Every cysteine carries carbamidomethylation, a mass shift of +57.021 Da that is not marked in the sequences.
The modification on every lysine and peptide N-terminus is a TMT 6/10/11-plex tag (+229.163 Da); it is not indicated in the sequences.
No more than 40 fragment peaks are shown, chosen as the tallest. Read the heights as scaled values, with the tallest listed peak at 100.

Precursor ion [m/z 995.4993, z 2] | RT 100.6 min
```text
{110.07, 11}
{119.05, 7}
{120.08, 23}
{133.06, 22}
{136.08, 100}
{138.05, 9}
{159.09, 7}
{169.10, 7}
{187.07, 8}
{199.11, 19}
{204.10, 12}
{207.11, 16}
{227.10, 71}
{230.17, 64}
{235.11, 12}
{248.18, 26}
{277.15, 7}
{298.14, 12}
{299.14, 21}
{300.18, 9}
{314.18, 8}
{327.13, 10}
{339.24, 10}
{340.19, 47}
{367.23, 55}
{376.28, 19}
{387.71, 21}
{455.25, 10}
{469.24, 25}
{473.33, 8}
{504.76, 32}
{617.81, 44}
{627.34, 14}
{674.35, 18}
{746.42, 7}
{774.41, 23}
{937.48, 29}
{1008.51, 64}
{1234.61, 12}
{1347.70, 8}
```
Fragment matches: 136.08 -> imm. Y, 227.10 -> int. PE, 230.17 -> cleaved tag, 1008.51 -> b6, 367.23 -> b1, 340.19 -> int. PEL, 617.81 -> b8++, 937.48 -> b5, 774.41 -> b4, 120.08 -> imm. F, 133.06 -> y1, 299.14 -> int. YY-CO, 199.11 -> int. PE-CO, 674.35 -> b9++, 207.11 -> int. YA-CO, 627.34 -> b3, 1234.61 -> b8, 298.14 -> int. APE, 235.11 -> int. YA, 204.10 -> y2, 110.07 -> imm. H, 339.24 -> a1, 327.13 -> int. YY, 187.07 -> y2-NH3, 1347.70 -> b9, 277.15 -> int. LY, 169.10 -> int. AP, 746.42 -> a4
Best candidate: HPYFYAPELLYYAN 0.99
Modifications: only the fixed ones; Monoisotopic mass: 1988.9875 Da; Mass error: -1.8 ppm; Share of listed intensity explained: 81%; Cleavages seen: 9 of 13; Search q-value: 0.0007; Species: Bos taurus; Neutral mass: 1988.984 Da

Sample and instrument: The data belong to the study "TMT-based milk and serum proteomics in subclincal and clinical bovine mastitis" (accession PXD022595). The sample is from Bos taurus. The sample: material: serum. Cleavage enzyme: trypsin. The instrument was Q Exactive.